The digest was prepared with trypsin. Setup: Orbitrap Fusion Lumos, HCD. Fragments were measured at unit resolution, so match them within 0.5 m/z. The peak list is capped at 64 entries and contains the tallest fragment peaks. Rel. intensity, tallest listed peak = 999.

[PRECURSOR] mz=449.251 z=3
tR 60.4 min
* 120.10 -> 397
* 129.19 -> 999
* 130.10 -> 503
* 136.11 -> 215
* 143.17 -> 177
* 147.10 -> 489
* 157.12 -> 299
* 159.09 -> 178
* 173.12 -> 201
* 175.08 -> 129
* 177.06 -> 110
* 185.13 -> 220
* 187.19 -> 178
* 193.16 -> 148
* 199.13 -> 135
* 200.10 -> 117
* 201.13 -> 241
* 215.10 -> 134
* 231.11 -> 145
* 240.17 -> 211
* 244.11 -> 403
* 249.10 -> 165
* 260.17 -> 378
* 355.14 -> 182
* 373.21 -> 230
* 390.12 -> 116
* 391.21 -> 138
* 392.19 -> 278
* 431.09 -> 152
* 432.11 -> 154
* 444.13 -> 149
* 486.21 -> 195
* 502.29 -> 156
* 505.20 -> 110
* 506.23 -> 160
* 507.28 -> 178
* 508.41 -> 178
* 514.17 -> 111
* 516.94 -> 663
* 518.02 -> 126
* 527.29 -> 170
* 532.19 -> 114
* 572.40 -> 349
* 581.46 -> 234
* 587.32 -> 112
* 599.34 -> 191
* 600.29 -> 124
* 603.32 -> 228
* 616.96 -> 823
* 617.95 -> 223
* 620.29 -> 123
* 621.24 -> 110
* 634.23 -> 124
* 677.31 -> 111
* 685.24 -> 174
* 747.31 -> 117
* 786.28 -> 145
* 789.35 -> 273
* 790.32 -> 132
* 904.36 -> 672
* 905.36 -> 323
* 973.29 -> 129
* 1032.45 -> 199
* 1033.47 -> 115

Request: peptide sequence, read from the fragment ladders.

Precursor: m/z 449.251; charge: 3+; neutral mass: 1344.731 Da.

y fragments, read from the C-terminus, starting with one water and one proton (19.018):
y1 147.10: +128.08 = K/Q
y2 260.17: +113.07 = L/I
y3 373.21: +113.04 = L/I
y4 502.29: +129.08 = E
y5 603.32: +101.03 = T
y6 789.35: +186.03 = W
y7 904.36: +115.01 = D
y8 1032.45: +128.09 = K/Q
The last y ion falls 313.29 short of MH+, which corresponds to residues not identified by this step

The steps fix (313.29 Da)(K/Q)DWTELL(K/Q), where a mass stands for residues that they leave open. Leu and Ile weigh the same, so both are written L.

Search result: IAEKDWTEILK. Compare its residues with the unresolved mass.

313.29 Da is IAE, whose residues add up to 313.164.
Total: 1344.729 Da calculated, 1344.731 Da from the precursor.

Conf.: 0.99
Assigned peaks: 616.96 = y_10^2, 904.36 = y_7, 516.94 = y_8^2, 147.10 = y_1, 260.17 = y_2, 572.40 = y_9-18^2, 905.36 = y_7 iso1, 157.12 = a_2, 789.35 = y_6, 581.46 = y_9^2, 373.21 = y_3, 603.32 = y_5, 185.13 = b_2, 1032.45 = y_8, 159.09 = immonium W, 187.19 = y_3^2, 502.29 = y_4, 790.32 = y_6 iso1, 1033.47 = y_8 iso1